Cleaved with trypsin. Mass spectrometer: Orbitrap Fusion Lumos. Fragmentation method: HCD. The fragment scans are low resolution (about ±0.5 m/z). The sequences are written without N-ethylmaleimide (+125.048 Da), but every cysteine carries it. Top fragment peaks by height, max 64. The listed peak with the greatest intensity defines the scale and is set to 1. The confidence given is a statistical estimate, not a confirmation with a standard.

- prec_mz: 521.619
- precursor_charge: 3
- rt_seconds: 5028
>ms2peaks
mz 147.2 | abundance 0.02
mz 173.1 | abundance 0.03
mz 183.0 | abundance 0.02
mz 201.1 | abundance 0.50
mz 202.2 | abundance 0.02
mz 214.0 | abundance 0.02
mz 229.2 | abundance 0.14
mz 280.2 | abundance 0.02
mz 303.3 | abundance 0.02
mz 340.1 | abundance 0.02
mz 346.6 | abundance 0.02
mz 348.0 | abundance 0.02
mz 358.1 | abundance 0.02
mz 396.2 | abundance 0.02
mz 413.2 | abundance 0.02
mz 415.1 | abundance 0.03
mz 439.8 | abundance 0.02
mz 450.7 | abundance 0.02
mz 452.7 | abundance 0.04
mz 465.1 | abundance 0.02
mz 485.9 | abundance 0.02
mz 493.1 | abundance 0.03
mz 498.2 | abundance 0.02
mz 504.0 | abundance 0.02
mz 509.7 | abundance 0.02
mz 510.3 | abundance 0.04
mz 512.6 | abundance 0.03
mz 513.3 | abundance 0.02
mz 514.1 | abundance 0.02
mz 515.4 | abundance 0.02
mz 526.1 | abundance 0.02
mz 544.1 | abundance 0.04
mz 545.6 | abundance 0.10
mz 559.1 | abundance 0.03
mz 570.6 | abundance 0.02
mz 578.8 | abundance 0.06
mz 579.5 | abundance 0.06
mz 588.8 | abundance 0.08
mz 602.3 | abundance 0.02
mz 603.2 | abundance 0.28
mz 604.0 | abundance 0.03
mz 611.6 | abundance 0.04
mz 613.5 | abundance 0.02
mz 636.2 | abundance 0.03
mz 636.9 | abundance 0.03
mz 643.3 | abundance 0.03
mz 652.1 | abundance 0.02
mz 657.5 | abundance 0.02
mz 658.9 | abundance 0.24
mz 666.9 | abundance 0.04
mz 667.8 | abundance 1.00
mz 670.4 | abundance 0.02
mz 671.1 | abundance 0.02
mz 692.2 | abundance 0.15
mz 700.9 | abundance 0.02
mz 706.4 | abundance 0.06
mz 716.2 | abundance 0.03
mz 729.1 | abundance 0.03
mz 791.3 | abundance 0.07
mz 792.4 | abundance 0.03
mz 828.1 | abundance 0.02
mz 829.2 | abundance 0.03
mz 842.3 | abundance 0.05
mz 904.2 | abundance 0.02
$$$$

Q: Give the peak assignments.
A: a2 201.1 | b2 229.2 | y7^2 452.7 | y8^2 510.3 | b5 544.1 | y9^2 545.6 | y10^2 603.2 | y11-18^2 or b6 658.9 | y11^2 667.8 | y5 692.2 | y6 791.3 | y6 13C 792.4

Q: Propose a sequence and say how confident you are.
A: DLEDADLVIYLRK, probability 0.99